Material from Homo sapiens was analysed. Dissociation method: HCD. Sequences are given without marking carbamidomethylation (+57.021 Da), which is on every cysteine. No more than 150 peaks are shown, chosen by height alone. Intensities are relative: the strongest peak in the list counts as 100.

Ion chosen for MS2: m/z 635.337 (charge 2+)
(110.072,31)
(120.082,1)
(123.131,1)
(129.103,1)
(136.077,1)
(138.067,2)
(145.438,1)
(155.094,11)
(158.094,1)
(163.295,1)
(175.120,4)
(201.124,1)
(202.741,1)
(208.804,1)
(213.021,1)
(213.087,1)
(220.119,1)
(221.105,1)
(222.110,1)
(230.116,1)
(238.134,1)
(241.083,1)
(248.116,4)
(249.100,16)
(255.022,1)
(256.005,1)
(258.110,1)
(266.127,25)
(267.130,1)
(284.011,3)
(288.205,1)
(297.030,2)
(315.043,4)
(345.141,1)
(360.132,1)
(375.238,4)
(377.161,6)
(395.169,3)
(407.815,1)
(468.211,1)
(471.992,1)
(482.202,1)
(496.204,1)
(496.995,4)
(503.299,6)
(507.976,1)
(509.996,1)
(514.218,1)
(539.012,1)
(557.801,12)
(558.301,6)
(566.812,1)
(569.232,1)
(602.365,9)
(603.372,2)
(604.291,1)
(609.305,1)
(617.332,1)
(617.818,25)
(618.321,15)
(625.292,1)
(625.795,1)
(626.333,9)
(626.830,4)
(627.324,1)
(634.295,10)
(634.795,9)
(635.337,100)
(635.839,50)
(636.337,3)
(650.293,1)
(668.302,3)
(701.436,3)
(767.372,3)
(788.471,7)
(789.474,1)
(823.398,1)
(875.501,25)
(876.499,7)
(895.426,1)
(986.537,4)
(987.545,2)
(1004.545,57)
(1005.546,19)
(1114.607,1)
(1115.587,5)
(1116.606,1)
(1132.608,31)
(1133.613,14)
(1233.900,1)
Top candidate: HQESSVVQSLR
Estimated probability: 99%
Modifications: none; Molecular formula: C52H88N18O19; Explained intensity: 81%; Backbone bonds with an ion: 10 of 10; Protein: Synaptotagmin-16 (SYT16, Q17RD7); Residues: 287-297; Protein's organism: Homo sapiens
Annotation:
110.07  imm H
158.09  y1-NH3
175.12  y1
201.12  internal SL
230.12  internal QE-CO
238.13  a2
248.12  b2-H2O
249.10  b2-NH3
258.11  internal QE
266.13  b2
267.13  b2 13C
288.21  y2
345.14  internal QES
375.24  y3
377.16  b3-H2O
395.17  b3
482.20  b4
503.30  y4
557.80  y10-H2O 2+
558.30  y10-H2O 2+ 13C
566.81  y10 2+
569.23  b5
602.37  y5
603.37  y5 13C
626.33  p-H2O 2+
626.83  p-H2O 2+ 13C
635.34  p 2+
635.84  p 2+ 13C
636.34  p 2+ 13C2
650.29  b6-H2O
668.30  b6
701.44  y6
767.37  b7
788.47  y7
789.47  y7 13C
875.50  y8
876.50  y8 13C
895.43  b8
986.54  y9-H2O
987.55  y9-H2O 13C
1004.55  y9
1005.55  y9 13C
1114.61  y10-H2O
1115.59  y10-NH3
1132.61  y10
1133.61  y10 13C